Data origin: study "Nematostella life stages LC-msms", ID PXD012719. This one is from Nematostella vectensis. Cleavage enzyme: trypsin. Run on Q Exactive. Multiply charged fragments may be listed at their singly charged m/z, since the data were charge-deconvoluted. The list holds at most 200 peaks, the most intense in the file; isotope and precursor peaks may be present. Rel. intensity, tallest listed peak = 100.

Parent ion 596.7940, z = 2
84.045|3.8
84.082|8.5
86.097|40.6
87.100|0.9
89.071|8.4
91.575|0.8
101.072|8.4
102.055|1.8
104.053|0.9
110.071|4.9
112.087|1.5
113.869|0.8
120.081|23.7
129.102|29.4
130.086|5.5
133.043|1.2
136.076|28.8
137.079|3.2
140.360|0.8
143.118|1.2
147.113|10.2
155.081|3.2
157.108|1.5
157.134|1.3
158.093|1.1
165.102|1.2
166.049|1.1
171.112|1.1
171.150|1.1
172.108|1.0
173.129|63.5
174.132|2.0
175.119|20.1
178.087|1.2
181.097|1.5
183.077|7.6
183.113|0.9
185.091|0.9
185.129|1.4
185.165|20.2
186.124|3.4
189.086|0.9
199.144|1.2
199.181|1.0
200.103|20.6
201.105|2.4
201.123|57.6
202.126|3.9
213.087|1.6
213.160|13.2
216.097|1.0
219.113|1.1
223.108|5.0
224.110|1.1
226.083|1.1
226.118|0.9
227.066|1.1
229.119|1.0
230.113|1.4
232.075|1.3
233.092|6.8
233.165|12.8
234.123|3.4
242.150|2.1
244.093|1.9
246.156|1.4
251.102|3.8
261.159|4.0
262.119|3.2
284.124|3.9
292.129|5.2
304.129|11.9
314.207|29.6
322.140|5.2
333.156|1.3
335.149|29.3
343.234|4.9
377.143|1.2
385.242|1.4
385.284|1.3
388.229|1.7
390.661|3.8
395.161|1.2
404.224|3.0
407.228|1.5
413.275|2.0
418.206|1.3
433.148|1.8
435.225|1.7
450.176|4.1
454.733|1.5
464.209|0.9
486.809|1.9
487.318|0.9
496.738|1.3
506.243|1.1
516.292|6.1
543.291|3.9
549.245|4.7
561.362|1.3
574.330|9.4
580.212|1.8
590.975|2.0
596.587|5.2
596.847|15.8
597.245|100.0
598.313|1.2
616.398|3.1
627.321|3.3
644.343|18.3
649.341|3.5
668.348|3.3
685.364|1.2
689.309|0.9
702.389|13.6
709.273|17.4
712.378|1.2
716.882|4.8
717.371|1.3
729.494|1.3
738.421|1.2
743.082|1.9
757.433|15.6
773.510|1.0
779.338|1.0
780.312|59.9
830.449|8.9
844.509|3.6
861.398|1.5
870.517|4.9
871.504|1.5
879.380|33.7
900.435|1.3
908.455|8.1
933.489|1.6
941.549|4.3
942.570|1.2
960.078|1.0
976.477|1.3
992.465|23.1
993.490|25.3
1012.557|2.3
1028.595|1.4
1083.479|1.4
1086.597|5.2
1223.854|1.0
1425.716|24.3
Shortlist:
#1 TVLVAC(cam)VDC(cam)R [very high]
Modified residues: carbamidomethylation on C6 and carbamidomethylation on C9; Molecular formula: C48H85N15O16S2; Share of listed intensity explained: 43%; Cleavages seen: 8 of 9; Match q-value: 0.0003; Source protein: Carbonic anhydrase (NEMVEDRAFT_v1g186479, A7S717); Protein positions: 34-43; Residues whose order the peaks leave open: T1-V2
Annotation:
ion	m/z
y(1)	175.119
y(2)	335.149
y(3)	450.176
y(4)	549.245
y(5)	709.273
y(6)	780.312
y(6)++	390.661
y(7)	879.380
y(8)	992.465
y(8)++	496.738
b(2)	201.123
b(3)	314.207
b(4)	413.275
b(6)	644.343
y(1)-H2O	157.108
y(1)-NH3	158.093
y(3)-NH3	433.148
b(2)-H2O	183.113
a(2)	173.129
a(4)	385.284
internal-VA-CO	143.118
internal-VA	171.112
internal-VL-CO	185.165
internal-VL	213.160
internal-AC(cam)	232.075
Imm-L/I	86.097
Imm-R-NH3	112.087
Imm-C(cam)	133.043
Imm-L/I M+1	87.100
a(2) M+1	174.132
b(2) M+1	202.126